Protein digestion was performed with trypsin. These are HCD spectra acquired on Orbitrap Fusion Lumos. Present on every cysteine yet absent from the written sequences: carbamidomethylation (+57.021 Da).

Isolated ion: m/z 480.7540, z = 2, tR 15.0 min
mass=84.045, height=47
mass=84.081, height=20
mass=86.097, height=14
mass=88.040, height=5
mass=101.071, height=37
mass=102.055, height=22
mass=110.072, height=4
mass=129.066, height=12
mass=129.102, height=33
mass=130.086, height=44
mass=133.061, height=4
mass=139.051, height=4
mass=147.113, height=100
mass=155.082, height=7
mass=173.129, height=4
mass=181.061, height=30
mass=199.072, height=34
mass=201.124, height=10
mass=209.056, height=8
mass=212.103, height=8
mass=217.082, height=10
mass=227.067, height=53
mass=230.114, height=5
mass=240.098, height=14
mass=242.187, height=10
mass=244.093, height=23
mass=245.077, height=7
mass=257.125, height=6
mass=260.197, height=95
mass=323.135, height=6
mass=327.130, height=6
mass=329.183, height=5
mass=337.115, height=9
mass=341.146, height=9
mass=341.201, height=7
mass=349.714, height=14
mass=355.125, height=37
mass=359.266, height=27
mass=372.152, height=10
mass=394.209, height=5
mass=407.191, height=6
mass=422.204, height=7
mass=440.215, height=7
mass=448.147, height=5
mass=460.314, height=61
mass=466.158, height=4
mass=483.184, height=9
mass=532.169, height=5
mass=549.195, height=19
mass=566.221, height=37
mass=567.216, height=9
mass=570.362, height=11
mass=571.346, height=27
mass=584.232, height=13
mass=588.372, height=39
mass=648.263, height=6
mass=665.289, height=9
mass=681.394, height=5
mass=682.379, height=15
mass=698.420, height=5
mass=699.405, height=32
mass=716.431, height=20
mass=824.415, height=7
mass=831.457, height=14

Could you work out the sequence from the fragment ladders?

Converting the precursor at m/z 480.7540 (2+) to neutral mass gives 959.493 Da.

y series, read from the C-terminus, starting from water plus a proton (19.018):
y1 147.113: +128.095 = K
y2 260.197: +113.084 = L/I
y3 359.266: +99.069 = V
y4 460.314: +101.048 = T
y5 588.372: +128.058 = Q
y6 716.431: +128.059 = Q
y7 831.457: +115.026 = D
Going from the last y ion to the whole peptide (MH+): 129.04 = E

Match: EDQQTVLK, calculated mass 959.492 Da. The masses do not tell L from I, so that choice is not read from the ladders.

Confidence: 0.99
Ions assigned:
147.113: y1
260.197: y2
359.266: y3
460.314: y4
588.372: y5
716.431: y6
831.457: y7
245.077: b2
129.102: y1-H2O
130.086: y1-NH3
242.187: y2-H2O
570.362: y5-H2O
571.346: y5-NH3
698.420: y6-H2O
699.405: y6-NH3
349.714: y6-H2O(2+)
227.067: b2-H2O
355.125: b3-H2O
483.184: b4-H2O
584.232: b5-H2O
102.055: a1
217.082: a2
173.129: internal TV-CO
201.124: internal TV
212.103: internal QT-H2O
230.114: internal QT
244.093: internal DQ
257.125: internal QQ
329.183: internal QTV
372.152: internal DQQ
84.045: E-H2O immonium
84.081: K-NH3 immonium
86.097: L/I immonium
88.040: D immonium
101.071: Q immonium